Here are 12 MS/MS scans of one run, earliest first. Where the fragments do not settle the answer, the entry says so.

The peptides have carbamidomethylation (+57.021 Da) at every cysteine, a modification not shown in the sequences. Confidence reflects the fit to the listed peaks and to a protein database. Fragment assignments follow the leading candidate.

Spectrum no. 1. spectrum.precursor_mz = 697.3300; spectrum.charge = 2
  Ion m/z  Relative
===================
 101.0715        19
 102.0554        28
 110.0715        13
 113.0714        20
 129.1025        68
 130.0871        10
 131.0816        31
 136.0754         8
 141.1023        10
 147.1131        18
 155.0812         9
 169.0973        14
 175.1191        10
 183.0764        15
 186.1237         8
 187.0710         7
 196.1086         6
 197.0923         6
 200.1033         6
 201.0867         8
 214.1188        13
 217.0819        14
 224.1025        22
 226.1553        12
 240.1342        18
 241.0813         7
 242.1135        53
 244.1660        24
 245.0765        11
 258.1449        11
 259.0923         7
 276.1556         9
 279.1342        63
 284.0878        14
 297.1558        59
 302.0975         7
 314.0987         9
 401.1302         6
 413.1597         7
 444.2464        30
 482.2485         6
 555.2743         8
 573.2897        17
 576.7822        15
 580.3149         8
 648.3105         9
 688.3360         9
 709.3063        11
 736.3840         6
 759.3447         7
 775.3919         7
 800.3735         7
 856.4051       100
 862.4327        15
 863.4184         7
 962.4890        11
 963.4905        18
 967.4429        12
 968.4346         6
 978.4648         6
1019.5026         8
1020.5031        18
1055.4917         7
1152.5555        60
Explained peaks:
* 147.1131 = y1 +K
* 276.1556 = y2 +E
* 444.2464 = y4 +PA
* 573.2897 = y5 +E
* 856.4051 = y8 +PAD
* 1152.5555 = y11 +PAQ
* 576.7822 = y11(2+)
* 242.1135 = b2 +(+42.01)-AQ
* 129.1025 = y1-H2O
* 130.0871 = y1-NH3
* 258.1449 = y2-H2O
* 555.2743 = y5-H2O
* 967.4429 = y9-NH3
* 224.1025 = b2-H2O
* 214.1188 = a2
* 688.3360 = p-H2O(2+)
* 297.1558 = QPA internal
* 101.0715 = imm. Q
* 102.0554 = imm. E
Match: (+42.01)-AQPAQPADEPAEK
Conf.: 99%
Modifications: acetylation on the N-terminus
Elemental formula: C59H92N16O23
Mass error: -4.8 ppm
Protein: Proteasome subunit alpha type-1 (PSMA1, P25786)

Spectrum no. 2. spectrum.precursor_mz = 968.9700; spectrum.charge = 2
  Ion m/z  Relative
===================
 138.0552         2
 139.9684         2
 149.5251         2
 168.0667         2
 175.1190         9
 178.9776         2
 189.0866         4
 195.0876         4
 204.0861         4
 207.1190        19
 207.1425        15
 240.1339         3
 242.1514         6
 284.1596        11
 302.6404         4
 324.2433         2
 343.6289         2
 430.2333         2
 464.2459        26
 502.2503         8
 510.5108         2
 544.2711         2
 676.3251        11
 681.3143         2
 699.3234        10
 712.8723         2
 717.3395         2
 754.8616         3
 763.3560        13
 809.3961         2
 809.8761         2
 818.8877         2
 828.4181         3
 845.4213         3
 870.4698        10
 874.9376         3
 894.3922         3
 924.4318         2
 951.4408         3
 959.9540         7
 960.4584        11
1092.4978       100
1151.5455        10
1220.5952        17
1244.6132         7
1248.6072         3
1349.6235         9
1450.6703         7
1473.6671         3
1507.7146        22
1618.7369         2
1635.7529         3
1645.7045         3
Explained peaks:
* 175.1190 = y1 +R
* 464.2459 = y4 +TST
* 676.3251 = y6 +PD
* 763.3560 = y7 +S
* 894.3922 = y8 +M
* 1092.4978 = y10 +PT
* 1220.5952 = y11 +K
* 1349.6235 = y12 +E
* 1450.6703 = y13 +T
* 1507.7146 = y14 +G
* 1635.7529 = y15 +Q
* 874.9376 = y16(2+) +I
* 189.0866 = b2 +TS
* 430.2333 = b4 +IQ
* 717.3395 = b7 +GTE
* 845.4213 = b8 +K
* 1473.6671 = b14
* 1618.7369 = y15-NH3
* 809.3961 = y15-H2O(2+)
* 809.8761 = y15-NH3(2+)
* 284.1596 = b3-H2O
* 699.3234 = b7-H2O
* 828.4181 = b8-NH3
* 959.9540 = p-H2O(2+)
* 960.4584 = p-NH3(2+)
* 242.1514 = IQ internal
Match: TSIQGTEKPTMSPDTSTR
Conf.: 99%
Modifications: none
Elemental formula: C78H133N23O32S
Mass error: +2.4 ppm
Protein: Mucin-16 (MUC16, Q8WXI7)

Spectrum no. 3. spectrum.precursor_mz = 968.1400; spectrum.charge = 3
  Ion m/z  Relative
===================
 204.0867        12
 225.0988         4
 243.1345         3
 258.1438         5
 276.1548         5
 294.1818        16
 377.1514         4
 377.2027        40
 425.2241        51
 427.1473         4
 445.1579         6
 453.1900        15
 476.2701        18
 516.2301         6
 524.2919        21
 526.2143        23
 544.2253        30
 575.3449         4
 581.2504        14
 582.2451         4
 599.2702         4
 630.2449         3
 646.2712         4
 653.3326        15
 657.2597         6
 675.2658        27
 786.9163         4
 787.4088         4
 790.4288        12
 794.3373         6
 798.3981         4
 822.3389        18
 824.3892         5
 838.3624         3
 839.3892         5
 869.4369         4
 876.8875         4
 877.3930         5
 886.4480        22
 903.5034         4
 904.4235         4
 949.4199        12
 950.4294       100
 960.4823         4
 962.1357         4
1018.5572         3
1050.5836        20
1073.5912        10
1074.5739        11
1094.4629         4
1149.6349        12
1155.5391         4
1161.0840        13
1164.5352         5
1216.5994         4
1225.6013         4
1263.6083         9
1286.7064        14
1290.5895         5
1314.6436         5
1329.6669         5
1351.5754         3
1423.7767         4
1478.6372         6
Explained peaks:
* 276.1548 = y2 +EK
* 377.2027 = y3 +T
* 476.2701 = y4 +V
* 575.3449 = y5 +V
* 790.4288 = y7 +SQ
* 903.5034 = y8 +I
* 1050.5836 = y9 +F
* 1149.6349 = y10 +V
* 1286.7064 = y11 +H
* 1423.7767 = y12 +H
* 1161.0840 = y20(2+)
* 453.1900 = b4
* 581.2504 = b5 +Q
* 838.3624 = b8 +GAE
* 1094.4629 = b10 +QQ
* 1478.6372 = b13 +QQQ
* 876.8875 = b15(2+) +HH
* 258.1438 = y2-H2O
* 1216.5994 = y21-NH3(2+)
* 1155.5391 = b20-NH3(2+)
* 962.1357 = p-NH3(3+)
* 877.3930 = b15(2+) M+1
Match: MPSHQGAEQQQQQHHVFISQVVTEK picked at isotope +1
Conf.: 80%

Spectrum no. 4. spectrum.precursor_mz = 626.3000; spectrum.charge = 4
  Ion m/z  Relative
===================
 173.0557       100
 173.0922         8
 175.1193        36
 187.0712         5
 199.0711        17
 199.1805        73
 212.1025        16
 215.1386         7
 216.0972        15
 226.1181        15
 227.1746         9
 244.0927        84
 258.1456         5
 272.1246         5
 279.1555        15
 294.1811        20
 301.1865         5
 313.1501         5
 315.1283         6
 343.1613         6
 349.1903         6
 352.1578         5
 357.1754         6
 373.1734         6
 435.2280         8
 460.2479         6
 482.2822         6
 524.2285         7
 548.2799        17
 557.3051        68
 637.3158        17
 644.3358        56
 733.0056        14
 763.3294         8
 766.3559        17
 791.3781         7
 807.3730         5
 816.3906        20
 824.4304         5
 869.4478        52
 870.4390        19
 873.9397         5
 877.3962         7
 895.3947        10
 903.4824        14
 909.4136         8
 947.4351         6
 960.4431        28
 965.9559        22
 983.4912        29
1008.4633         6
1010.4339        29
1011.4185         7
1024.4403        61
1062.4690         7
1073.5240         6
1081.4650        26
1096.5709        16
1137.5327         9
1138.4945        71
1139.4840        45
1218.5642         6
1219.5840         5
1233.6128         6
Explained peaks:
* 175.1193 = y1 +R
* 460.2479 = y4 +GLD
* 557.3051 = y5 +P
* 279.1555 = y5(2+)
* 644.3358 = y6 +S
* 869.4478 = y8 +PQ
* 435.2280 = y8(2+)
* 983.4912 = y9 +N
* 1096.5709 = y10 +L
* 816.3906 = y14(2+)
* 965.9559 = y17(2+) +DAI
* 173.0557 = b2 +DG
* 244.0927 = b3 +A
* 315.1283 = b4 +A
* 807.3730 = y14-H2O(2+)
* 216.0972 = a3
* 173.0922 = AT internal
* 187.0712 = DA internal
* 212.1025 = NP internal
* 226.1181 = PQ internal
* 258.1456 = TGV internal
* 272.1246 = GVD internal
* 313.1501 = PQS internal
* 343.1613 = GVDA internal
* 373.1734 = TGVD internal
Match: DGAATGVDAICTHHLNPQSPGLDR
Conf.: 99%
Modifications: only the fixed ones
Elemental formula: C103H164N34O37S
Mass error: -0.3 ppm
Protein: Mucin-16 (MUC16, Q8WXI7)

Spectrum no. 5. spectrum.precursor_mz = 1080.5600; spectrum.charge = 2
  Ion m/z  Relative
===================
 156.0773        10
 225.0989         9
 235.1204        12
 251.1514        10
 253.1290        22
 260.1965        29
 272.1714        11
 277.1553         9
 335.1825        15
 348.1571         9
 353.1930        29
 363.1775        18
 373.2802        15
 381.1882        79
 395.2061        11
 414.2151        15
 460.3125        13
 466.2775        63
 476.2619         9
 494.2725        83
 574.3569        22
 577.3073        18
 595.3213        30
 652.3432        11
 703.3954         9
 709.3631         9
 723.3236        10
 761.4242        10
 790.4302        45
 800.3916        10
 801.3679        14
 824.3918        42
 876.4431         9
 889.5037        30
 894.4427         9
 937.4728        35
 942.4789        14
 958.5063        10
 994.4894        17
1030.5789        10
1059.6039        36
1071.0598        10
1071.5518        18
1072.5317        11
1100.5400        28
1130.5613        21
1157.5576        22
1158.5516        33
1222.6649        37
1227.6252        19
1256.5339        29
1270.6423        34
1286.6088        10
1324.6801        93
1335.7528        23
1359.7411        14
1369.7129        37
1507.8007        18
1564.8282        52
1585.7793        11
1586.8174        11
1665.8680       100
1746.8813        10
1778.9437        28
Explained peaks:
* 260.1965 = y2 +IK
* 373.2802 = y3 +L
* 460.3125 = y4 +S
* 574.3569 = y5 +N
* 703.3954 = y6 +E
* 790.4302 = y7 +S
* 889.5037 = y8 +V
* 1059.6039 = y10 +GI
* 1222.6649 = y11 +Y
* 1335.7528 = y12 +I
* 1507.8007 = y14 +GD
* 1564.8282 = y15 +G
* 1665.8680 = y16 +T
* 1778.9437 = y17 +I
* 958.5063 = y18(2+) +H
* 381.1882 = b4
* 494.2725 = b5 +I
* 595.3213 = b6 +T
* 652.3432 = b7 +G
* 709.3631 = b8 +G
* 824.3918 = b9 +D
* 937.4728 = b10 +I
* 1100.5400 = b11 +Y
* 1157.5576 = b12 +G
* 1270.6423 = b13 +I
* 1369.7129 = b14 +V
* 1585.7793 = b16 +SE
* 363.1775 = b4-H2O
* 476.2619 = b5-H2O
* 577.3073 = b6-H2O
* 353.1930 = a4
* 466.2775 = a5
* 1071.0598 = p-H2O(2+)
* 1071.5518 = p-NH3(2+)
* 225.0989 = SH internal
* 251.1514 = HI internal
* 277.1553 = IY internal
* 395.2061 = GSHI internal
* 1158.5516 = b12 M+1
Match: VGSHITGGDIYGIVSENSLIK picked at isotope +1
Conf.: 90%
Modifications: none
Elemental formula: C95H155N25O32
Protein: V-type proton ATPase catalytic subunit A (ATP6V1A, P38606)

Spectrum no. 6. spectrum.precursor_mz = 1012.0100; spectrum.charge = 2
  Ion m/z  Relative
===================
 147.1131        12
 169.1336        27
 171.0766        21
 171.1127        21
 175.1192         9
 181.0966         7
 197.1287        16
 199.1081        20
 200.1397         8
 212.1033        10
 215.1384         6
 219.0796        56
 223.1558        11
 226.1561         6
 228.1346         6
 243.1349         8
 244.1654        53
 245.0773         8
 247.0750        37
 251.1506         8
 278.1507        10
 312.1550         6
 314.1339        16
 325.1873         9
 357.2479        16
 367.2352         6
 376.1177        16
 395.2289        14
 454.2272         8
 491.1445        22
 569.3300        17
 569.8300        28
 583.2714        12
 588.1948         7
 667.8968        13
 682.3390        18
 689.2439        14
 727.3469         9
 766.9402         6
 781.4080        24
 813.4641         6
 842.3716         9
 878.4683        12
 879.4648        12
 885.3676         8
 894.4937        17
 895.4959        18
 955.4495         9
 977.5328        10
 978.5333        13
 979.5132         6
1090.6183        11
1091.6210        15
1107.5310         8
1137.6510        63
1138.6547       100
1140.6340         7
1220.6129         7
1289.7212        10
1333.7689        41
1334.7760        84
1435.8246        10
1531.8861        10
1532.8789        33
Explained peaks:
* 147.1131 = y1 +K
* 244.1654 = y2 +P
* 357.2479 = y3 +L
* 813.4641 = y7
* 1137.6510 = y10 +PNI
* 569.3300 = y10(2+)
* 1333.7689 = y12 +PV
* 1531.8861 = y14 +PT
* 247.0750 = b2 +DM
* 376.1177 = b3 +E
* 491.1445 = b4 +D
* 588.1948 = b5 +P
* 689.2439 = b6 +T
* 885.3676 = b8 +PV
* 226.1561 = y2-H2O
* 879.4648 = y16-H2O(2+)
* 219.0796 = a2
* 314.1339 = DPT internal
* 325.1873 = PNI internal
* 395.2289 = PTPV internal
* 454.2272 = PNIE internal
* 583.2714 = PNIEE internal
* 682.3390 = PNIEEV internal
* 569.8300 = y10(2+) M+1
* 1138.6547 = y10 M+1
* 1334.7760 = y12 M+1
* 1532.8789 = y14 M+1
Match: DMEDPTPVPNIEEVVLPK picked at isotope +1
Conf.: 90%
Modifications: none
Elemental formula: C89H144N20O31S
Protein: SWI/SNF complex subunit SMARCC1 (SMARCC1, Q92922)

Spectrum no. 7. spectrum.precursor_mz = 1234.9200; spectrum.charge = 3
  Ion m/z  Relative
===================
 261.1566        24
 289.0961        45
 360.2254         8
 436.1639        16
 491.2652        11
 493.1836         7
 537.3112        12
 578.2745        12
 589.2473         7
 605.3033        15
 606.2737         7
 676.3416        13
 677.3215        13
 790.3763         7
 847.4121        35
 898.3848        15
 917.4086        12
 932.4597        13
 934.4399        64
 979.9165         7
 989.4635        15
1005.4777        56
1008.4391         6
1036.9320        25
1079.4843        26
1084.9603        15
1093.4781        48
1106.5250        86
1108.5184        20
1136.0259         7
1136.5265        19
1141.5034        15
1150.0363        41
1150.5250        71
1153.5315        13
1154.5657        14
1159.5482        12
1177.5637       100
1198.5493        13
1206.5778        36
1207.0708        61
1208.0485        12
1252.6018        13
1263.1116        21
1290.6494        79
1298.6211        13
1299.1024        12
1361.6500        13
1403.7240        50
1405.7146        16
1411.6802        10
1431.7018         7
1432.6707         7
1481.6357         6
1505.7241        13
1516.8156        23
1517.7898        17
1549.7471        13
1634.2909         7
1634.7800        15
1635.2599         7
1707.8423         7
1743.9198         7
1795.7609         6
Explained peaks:
* 261.1566 = y2 +NK
* 360.2254 = y3 +V
* 491.2652 = y4 +M
* 605.3033 = y5 +N
* 676.3416 = y6 +A
* 790.3763 = y7 +N
* 847.4121 = y8 +G
* 934.4399 = y9 +S
* 1005.4777 = y10 +A
* 1106.5250 = y11 +T
* 1177.5637 = y12 +A
* 1290.6494 = y13 +L
* 1403.7240 = y14 +L
* 1516.8156 = y15 +L
* 1743.9198 = y18 +GGL
* 289.0961 = b2 +CQ
* 436.1639 = b3 +F
* 493.1836 = b4 +G
* 606.2737 = b5 +L
* 1481.6357 = b12
* 1795.7609 = b15 +AQD
* 898.3848 = b15(2+)
* 979.9165 = b16(2+) +Y
* 1008.4391 = b17(2+) +G
* 1036.9320 = b18(2+) +G
* 1093.4781 = b19(2+) +L
* 1150.0363 = b20(2+) +L
* 1206.5778 = b21(2+) +L
* 1263.1116 = b22(2+) +L
* 1298.6211 = b23(2+) +A
* 917.4086 = y9-NH3
* 1159.5482 = y12-H2O
* 589.2473 = b5-NH3
* 1084.9603 = b19-NH3(2+)
* 1141.5034 = b20-NH3(2+)
* 578.2745 = a5
* 1207.0708 = b21(2+) M+1
Match: CQFGLAQECLHHAQDYGGLLLLATASGNANMVNK picked at isotope +1
Conf.: 90%
Modifications: only the fixed ones
Elemental formula: C158H249N47O50S3
Protein: Coatomer subunit beta' (COPB2, P35606)

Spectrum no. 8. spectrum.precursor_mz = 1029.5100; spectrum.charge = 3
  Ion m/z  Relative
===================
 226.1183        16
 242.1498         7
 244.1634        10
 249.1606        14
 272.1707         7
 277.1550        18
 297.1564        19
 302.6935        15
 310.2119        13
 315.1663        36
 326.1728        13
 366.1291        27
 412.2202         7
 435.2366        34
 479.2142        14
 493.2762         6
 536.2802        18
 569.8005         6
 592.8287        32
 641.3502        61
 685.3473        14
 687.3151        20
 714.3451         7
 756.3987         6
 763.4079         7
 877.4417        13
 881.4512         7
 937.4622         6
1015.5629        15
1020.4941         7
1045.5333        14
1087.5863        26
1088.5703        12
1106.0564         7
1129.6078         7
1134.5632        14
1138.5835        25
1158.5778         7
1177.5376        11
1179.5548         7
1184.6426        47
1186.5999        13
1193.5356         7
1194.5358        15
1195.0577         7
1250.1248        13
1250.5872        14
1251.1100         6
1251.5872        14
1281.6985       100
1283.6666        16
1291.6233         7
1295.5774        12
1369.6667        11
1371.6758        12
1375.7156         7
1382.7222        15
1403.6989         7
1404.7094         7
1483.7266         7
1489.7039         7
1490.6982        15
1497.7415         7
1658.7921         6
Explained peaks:
* 435.2366 = y3 +PYR
* 536.2802 = y4 +T
* 763.4079 = y6 +NL
* 877.4417 = y7 +N
* 1087.5863 = y9 +PL
* 1184.6426 = y10 +P
* 592.8287 = y10(2+)
* 1281.6985 = y11 +P
* 641.3502 = y11(2+)
* 1382.7222 = y12 +T
* 1497.7415 = y13 +D
* 315.1663 = b3 +NSL
* 412.2202 = b4 +P
* 297.1564 = b3-H2O
* 493.2762 = b5-H2O
* 310.2119 = LPV internal
Match: NSLPVPVLETYN(+0.98)TCDTPPPLNNLTPYR
Conf.: 65%
Other candidates: NSLPVPVLETYNTCDTPPPLNNLTPYR picked at isotope +1, probability 20%
Protein: Actin-binding protein WASF2 (WASF2, Q9Y6W5)

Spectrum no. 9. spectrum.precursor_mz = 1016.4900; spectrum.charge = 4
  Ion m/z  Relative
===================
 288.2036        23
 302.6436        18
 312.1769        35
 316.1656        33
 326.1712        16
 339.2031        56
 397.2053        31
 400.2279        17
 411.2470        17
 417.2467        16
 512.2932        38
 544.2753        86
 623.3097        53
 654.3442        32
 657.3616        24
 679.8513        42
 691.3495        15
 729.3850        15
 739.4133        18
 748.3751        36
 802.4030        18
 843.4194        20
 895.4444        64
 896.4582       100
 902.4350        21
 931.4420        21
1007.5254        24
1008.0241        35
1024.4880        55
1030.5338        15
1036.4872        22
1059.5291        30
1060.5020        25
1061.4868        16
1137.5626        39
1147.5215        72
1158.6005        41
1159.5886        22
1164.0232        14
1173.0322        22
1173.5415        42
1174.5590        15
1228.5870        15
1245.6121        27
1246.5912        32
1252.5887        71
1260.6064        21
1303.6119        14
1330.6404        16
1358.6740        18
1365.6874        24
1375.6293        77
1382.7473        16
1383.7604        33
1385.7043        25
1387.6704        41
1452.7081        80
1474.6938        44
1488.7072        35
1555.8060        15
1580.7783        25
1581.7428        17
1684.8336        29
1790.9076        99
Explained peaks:
* 312.1769 = y2 +HR
* 411.2470 = y3 +V
* 512.2932 = y4 +T
* 739.4133 = y6 +NI
* 1030.5338 = y8 +YQ
* 1158.6005 = y9 +Q
* 1330.6404 = y11 +GD
* 1387.6704 = y12 +G
* 1474.6938 = y13 +S
* 1684.8336 = y15 +PL
* 1036.4872 = y19(2+)
* 1173.0322 = y22(2+) +GTD
* 1246.5912 = y23(2+) +F
* 1061.4868 = b9
* 1174.5590 = b10 +I
* 1245.6121 = b11 +A
* 623.3097 = b11(2+)
* 1358.6740 = b12 +L
* 679.8513 = b12(2+)
* 729.3850 = b13(2+) +V
* 1452.7081 = b28(2+)
* 1164.0232 = y22-H2O(2+)
* 1228.5870 = b11-NH3
* 417.2467 = VLFG internal
* 1173.5415 = y22(2+) M+1
Match: QVFAENKDEIALVLFGTDGTDNPLSGGDQYQNITVHR picked at isotope +1
Conf.: 75%
Other candidates: QVFAENKDEIALVLFGTDGTDN(+0.98)PLSGGDQYQNITVHR, probability 15%
Protein: X-ray repair cross-complementing protein 5 (XRCC5, P13010)

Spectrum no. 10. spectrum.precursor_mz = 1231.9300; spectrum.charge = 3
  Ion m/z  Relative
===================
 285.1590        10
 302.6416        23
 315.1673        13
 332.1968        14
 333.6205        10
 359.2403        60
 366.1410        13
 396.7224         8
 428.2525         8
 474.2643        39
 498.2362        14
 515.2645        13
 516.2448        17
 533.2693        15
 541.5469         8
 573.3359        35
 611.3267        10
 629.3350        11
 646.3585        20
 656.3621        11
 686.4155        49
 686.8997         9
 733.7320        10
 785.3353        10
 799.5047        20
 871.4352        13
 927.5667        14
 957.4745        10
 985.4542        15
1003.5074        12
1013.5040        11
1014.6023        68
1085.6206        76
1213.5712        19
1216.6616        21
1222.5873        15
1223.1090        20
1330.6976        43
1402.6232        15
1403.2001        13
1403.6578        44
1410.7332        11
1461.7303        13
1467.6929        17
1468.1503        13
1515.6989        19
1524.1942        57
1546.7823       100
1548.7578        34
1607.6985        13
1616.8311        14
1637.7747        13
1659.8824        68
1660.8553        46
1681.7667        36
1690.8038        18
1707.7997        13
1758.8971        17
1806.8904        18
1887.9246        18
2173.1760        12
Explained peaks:
* 359.2403 = y3 +LAR
* 474.2643 = y4 +D
* 573.3359 = y5 +V
* 686.4155 = y6 +I
* 799.5047 = y7 +I
* 927.5667 = y8 +Q
* 1014.6023 = y9 +S
* 1085.6206 = y10 +A
* 1216.6616 = y11 +M
* 1330.6976 = y12 +N
* 1546.7823 = y14 +SE
* 1659.8824 = y15 +I
* 1524.1942 = y27(2+)
* 1637.7747 = y29(2+) +NL
* 332.1968 = b3 +AFI
* 533.2693 = b5 +SN
* 646.3585 = b6 +L
* 1515.6989 = y27-NH3(2+)
* 515.2645 = b5-H2O
* 516.2448 = b5-NH3
* 629.3350 = b6-NH3
* 871.4352 = b8-H2O
* 315.1673 = ISN internal
* 428.2525 = ISNL internal
Match: AFISNLNEMNDYAGQHEVISENMASQIIVDLAR picked at isotope +1
Conf.: 65%
Other candidates: AFISNLNEMNDYAGQ(+0.98)HEVISENMASQIIVDLAR, probability 20%
Protein: Formin-binding protein 1 (FNBP1, Q96RU3)

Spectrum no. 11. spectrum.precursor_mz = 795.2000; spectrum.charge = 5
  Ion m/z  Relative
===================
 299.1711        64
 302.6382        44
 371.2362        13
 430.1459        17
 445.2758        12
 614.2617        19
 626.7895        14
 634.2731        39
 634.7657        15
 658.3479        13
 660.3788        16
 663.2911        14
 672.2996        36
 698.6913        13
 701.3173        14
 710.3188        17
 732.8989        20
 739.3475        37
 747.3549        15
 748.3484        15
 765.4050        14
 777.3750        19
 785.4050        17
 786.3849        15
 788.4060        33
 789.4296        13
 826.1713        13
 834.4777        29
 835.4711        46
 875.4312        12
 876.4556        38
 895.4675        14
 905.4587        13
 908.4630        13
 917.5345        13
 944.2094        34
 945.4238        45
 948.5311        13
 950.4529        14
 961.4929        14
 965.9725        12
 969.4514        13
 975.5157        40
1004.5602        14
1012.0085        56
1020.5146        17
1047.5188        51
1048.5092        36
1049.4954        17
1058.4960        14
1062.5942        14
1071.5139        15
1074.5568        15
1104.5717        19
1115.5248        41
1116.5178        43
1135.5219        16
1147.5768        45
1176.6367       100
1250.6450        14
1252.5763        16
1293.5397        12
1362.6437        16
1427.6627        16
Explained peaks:
* 785.4050 = y7
* 945.4238 = y8 +C
* 1058.4960 = y9 +L
* 1115.5248 = y10 +G
* 1252.5763 = y11 +H
* 626.7895 = y11(2+)
* 788.4060 = y14(2+) +PIL
* 1012.0085 = y18(2+)
* 1047.5188 = y19(2+) +A
* 698.6913 = y19(3+)
* 1147.5768 = y21(2+) +SL
* 765.4050 = y21(3+)
* 908.4630 = y25(3+)
* 965.9725 = b18-H2O(2+)
Match: LSGDWNPLHIDPNFASLAGFDKPILHGLCTFGFSAR picked at isotope +1
Conf.: 65%
Other candidates: LSGDWNPLHIDPN(+0.98)FASLAGFDKPILHGLCTFGFSAR, probability 15%; LSGDWN(+0.98)PLHIDPNFASLAGFDKPILHGLCTFGFSAR, probability 15%
Protein: Peroxisomal multifunctional enzyme type 2 (HSD17B4, P51659)

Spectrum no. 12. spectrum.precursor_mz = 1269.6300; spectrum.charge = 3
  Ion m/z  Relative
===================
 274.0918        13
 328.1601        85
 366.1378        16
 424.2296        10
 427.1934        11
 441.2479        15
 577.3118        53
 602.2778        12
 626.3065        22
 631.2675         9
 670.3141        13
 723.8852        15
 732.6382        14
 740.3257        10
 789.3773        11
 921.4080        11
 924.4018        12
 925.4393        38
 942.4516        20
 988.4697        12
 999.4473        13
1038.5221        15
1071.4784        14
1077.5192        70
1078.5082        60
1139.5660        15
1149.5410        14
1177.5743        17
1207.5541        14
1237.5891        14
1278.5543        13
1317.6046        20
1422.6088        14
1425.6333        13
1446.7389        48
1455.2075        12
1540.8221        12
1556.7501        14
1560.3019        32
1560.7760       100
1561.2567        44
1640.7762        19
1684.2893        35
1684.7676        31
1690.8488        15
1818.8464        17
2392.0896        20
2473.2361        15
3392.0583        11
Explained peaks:
* 626.3065 = y5
* 925.4393 = y8 +GLE
* 1038.5221 = y9 +L
* 1139.5660 = y10 +T
* 723.8852 = y13(2+) +PPL
* 2473.2361 = y23
* 1455.2075 = y26(2+) +YLC
* 1560.3019 = y28(2+) +PL
* 328.1601 = b3 +AQQ
* 441.2479 = b4 +I
* 1317.6046 = b11-NH3
Match: AQQISCPLYLCPMLEALEEGGPPLTLGLEGEHQR
Conf.: 90%
Modifications: only the fixed ones
Elemental formula: C165H264N44O53S3
Mass error: +5.4 ppm
Protein: Folylpolyglutamate synthase, mitochondrial (FPGS, Q05932)

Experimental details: Sample: Homo sapiens. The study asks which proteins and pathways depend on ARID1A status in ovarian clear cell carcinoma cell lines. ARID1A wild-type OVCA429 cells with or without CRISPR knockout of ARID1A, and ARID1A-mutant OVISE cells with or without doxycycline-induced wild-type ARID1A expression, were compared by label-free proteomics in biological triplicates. Recorded for this sample: strain: OVISE; material: cultured cells; genotype: ARID1A mutant with tet-inducible wild-type ARID1A; treatment: doxycycline (ARID1A induction); dose: 1 µg/ml; time: 96 h; medium: RPMI 1640 with 10% fetal calf serum. Protease for the digest: trypsin. Acquired with HCD fragmentation.